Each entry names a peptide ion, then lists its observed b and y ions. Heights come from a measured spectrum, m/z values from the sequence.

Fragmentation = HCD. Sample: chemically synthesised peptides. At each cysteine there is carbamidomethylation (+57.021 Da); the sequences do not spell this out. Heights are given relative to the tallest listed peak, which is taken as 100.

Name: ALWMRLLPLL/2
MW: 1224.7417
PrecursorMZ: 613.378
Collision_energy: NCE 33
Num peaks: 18
132.1019 15 y1
185.1284 10 b2
245.1860 16 y2
329.6783 3 b5++
342.2387 44 y3
371.2078 3 b3
386.2203 5 b6++
442.7624 2 b7++
455.3228 2 y4
491.2888 6 b8++
658.3494 23 b5
724.5080 5 y6
771.4334 40 b6
855.5485 17 y7
884.5175 100 b7
981.5703 3 b8
1041.6278 34 y8
1094.6543 17 b9

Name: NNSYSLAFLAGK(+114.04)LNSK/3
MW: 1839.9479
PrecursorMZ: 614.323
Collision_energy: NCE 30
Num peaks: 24
147.1128 5 y1
229.0931 31 b2
234.1448 7 y2
316.1252 6 b3
348.1878 14 y3
352.2085 4 y5++
380.7192 7 y6++
416.2378 17 y7++
461.2718 16 y4
472.7798 13 y8++
546.3140 10 y9++
581.8326 9 y10++
638.3746 5 y11++
681.8906 11 y12++
703.4097 10 y5
750.3417 8 b7
760.4312 87 y6
763.4223 6 y13++
806.9383 6 y14++
831.4683 100 y7
897.4101 6 b8
944.5524 34 y8
1091.6207 27 y9
1162.6578 15 y10

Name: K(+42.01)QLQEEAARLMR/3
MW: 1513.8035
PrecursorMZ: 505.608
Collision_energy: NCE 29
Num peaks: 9
175.1190 6 y1
299.1714 13 b2
359.2130 3 y6++
412.2554 3 b3
423.7343 6 y7++
488.2556 8 y8++
552.2849 21 y9++
608.8270 100 y10++
672.8563 34 y11++

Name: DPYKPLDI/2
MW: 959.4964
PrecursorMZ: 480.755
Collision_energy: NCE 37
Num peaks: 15
132.1019 74 y1
213.0870 52 b2
247.1288 53 y2
301.1526 2 b5++
357.6947 11 b6++
360.2129 10 y3
376.1503 22 b3
423.2420 14 y7++
457.2657 100 y4
504.2453 14 b4
585.3607 34 y5
601.2980 8 b5
714.3821 16 b6
748.4240 17 y6
829.4091 5 b7

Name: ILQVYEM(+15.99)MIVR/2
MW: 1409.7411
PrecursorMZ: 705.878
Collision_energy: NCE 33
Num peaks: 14
175.1190 30 y1
227.1754 59 b2
274.1874 14 y2
355.2340 75 b3
387.2714 10 y3
454.3024 7 b4
518.3119 8 y4
665.3473 27 y5
794.3899 39 y6
893.4437 82 b7
957.4532 100 y7
1056.5216 62 y8
1184.5802 34 y9
1297.6643 3 y10